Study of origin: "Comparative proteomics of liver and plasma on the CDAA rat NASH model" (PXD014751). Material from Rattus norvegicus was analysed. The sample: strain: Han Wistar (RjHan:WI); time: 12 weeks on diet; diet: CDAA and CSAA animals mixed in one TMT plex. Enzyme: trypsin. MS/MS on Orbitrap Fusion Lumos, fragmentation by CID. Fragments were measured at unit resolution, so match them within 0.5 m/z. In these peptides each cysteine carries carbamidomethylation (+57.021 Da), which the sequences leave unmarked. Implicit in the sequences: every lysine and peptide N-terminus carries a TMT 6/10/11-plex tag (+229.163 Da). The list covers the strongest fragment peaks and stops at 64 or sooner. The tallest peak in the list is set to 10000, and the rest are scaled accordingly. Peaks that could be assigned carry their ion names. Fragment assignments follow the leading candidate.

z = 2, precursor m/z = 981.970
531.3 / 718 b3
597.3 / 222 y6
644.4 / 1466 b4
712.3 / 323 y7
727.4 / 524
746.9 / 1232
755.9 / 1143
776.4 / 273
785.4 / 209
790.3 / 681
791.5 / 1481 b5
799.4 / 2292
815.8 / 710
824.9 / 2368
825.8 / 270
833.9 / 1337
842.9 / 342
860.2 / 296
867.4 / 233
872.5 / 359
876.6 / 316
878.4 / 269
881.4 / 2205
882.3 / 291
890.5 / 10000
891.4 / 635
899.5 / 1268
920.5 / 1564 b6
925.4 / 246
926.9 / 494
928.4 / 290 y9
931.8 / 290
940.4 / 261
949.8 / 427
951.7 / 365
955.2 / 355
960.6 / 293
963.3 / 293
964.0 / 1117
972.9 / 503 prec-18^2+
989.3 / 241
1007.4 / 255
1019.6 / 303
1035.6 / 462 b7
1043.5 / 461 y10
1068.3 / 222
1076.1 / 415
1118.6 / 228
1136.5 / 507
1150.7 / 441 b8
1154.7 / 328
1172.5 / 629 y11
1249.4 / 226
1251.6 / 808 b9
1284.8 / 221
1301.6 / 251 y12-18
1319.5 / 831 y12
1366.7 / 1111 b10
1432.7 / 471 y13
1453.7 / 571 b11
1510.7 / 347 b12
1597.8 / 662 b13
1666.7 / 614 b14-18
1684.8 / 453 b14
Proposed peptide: TSLLFEDDTDSGSSLF
Assignment confidence: 0.99
Share of listed intensity explained: 30%
Bonds covered: 12 of 15
Precursor neutral mass: 1961.925 Da
Specificity: one end was not made by the enzyme